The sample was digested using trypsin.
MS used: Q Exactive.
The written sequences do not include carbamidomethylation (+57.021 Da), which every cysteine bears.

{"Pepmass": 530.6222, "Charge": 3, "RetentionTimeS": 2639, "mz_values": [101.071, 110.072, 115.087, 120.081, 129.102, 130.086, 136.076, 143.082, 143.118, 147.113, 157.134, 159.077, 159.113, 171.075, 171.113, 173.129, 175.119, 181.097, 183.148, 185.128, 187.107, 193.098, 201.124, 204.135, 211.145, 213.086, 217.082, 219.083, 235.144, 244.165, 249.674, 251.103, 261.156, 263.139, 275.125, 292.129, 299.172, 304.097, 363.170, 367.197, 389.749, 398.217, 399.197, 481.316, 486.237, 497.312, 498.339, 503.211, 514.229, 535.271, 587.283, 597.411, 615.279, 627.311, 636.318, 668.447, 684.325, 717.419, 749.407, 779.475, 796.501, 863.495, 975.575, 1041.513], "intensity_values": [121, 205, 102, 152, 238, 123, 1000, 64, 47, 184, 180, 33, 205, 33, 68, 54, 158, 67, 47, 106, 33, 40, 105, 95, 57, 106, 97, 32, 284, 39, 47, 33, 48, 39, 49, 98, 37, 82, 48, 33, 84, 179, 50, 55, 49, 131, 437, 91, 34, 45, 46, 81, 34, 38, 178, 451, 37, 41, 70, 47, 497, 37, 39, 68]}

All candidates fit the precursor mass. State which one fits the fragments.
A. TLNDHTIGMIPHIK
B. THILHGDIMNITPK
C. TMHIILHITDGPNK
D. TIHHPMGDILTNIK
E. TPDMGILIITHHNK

TPDMGILIITHHNK, listed as E.

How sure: confident
Fragment assignments:
m/z 129.102: y1-H2O
m/z 110.072: immonium H
m/z 147.113: y1
m/z 398.217: y3
m/z 636.318: y5
m/z 130.086: y1-NH3
m/z 749.407: y6
m/z 171.113: a2
m/z 181.097: b2-H2O
m/z 261.156: y2
m/z 587.283: a6
m/z 535.271: y4
m/z 975.575: y8
m/z 615.279: b6